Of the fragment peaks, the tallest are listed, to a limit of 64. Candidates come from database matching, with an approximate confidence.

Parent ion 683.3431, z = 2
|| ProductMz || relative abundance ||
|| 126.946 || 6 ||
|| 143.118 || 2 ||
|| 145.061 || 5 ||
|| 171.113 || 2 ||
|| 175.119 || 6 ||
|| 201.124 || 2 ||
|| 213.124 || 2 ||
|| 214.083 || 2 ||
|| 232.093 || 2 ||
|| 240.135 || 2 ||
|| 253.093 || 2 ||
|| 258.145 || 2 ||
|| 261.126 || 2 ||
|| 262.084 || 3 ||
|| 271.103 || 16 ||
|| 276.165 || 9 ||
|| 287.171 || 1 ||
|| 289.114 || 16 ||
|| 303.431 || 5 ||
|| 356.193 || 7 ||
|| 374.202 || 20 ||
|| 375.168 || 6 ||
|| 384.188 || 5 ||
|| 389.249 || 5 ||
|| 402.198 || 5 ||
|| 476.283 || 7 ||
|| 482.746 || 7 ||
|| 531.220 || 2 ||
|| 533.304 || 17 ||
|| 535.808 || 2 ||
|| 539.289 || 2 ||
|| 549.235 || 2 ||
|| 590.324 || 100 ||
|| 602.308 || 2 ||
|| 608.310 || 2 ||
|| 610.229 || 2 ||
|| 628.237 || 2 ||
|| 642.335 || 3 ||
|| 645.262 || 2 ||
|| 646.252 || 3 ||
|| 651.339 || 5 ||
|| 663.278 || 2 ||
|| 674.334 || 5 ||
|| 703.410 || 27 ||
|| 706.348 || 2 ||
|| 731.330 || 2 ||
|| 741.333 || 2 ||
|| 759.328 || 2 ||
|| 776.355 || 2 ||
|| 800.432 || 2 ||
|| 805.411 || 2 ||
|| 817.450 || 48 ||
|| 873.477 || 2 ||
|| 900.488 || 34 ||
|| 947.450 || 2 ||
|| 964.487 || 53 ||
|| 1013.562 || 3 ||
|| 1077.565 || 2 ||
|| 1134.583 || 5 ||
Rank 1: SGSGIM[Oxidation]NLGGSLTR (confidence 0.99)
PTMs: oxidation on M6; Formula: C54H96N18O21S; Calculated monoisotopic mass: 1364.6718 Da; Precursor mass error: -0.1 ppm; Intensity explained: 90%; Bonds covered: 12 of 13; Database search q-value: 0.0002; From protein: F-actin-capping protein subunit beta (CAPZB, A0A2B4RPB8); Position in protein: 183-196; Neutral mass: 1364.672 Da; Order taken from the database: S1-G2
Peak labels:
- internal GI-CO, 143.118
- b(2), 145.061
- internal GI, 171.113
- y(1), 175.119
- internal SL, 201.124
- b(3)-H2O, 214.083
- b(3), 232.093
- internal SGI-H2O, 240.135
- internal SGI, 258.145
- internal IM[Oxidation], 261.126
- internal M[Oxidation]N, 262.084
- b(4)-H2O, 271.103
- y(2), 276.165
- b(4), 289.114
- a(5), 374.202
- internal IM[Oxidation]N, 375.168
- b(5)-H2O, 384.188
- y(3), 389.249
- b(5), 402.198
- y(4), 476.283
- y(9)++, 482.746
- b(6)-H2O, 531.220
- y(5), 533.304
- y(10)++, 539.289
- b(6), 549.235
- y(6), 590.324
- y(12)-H2O++, 602.308
- b(7)-H2O, 645.262
- b(7)-NH3, 646.252
- p-CH4SO++, 651.339
- b(7), 663.278
- p-H2O++, 674.334
- y(7), 703.410
- b(8)-NH3, 759.328
- b(8), 776.355
- y(8)-NH3, 800.432
- y(8), 817.450
- y(9)-CH4SO, 900.488
- y(9), 964.487
- y(10), 1077.565
- y(11), 1134.583

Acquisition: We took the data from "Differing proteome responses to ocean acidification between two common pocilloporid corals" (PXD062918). Organism of origin: Stylophora pistillata. The study asks how two pocilloporid corals, Stylophora pistillata and Pocillopora damicornis, adjust their proteomes to ocean acidification. Colonies were kept for about two months in seawater at control (~480 ppm), moderate (~940 ppm) or high (~2800 ppm) pCO2, and whole-body tissue was analysed by label-free quantitative proteomics with three or more replicates per species and treatment. The sample: material: whole body tissue; treatment: seawater pCO2 ~940 ppm; time: 62 days; medium: seawater at 28 C; method: Q Exactive HF, label-free. The protein sample was treated with trypsin for digestion. Fragmentation was done with HCD.